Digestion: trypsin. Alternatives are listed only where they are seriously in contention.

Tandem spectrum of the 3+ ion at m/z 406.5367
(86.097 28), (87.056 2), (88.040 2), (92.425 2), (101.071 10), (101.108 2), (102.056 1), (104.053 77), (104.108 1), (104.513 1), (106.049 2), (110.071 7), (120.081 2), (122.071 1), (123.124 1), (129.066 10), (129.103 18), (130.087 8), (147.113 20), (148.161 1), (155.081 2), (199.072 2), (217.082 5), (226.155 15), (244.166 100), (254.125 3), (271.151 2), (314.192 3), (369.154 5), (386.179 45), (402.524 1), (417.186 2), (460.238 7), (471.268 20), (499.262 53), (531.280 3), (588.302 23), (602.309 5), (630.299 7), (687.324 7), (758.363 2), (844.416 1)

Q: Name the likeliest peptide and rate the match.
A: NRDLMGATDPK (very strong)

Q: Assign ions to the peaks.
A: {"immonium L/I": 86.097, "a1": 87.056, "immonium D": 88.040, "internal GA-CO": 101.071, "immonium K": 101.108, "immonium M": 104.053, "internal GA": 129.066, "y1-H2O": 129.103, "y1-NH3": 130.087, "y1": 147.113, "internal TD-H2O": 199.072, "internal TD": 217.082, "y2-H2O": 226.155, "y2": 244.166, "b2-NH3": 254.125, "b2": 271.151, "b3-NH3": 369.154, "b3": 386.179, "y4": 460.238, "a4": 471.268, "b4": 499.262, "y5": 531.280, "y6": 588.302, "a5": 602.309, "b5": 630.299, "b6": 687.324, "b7": 758.363}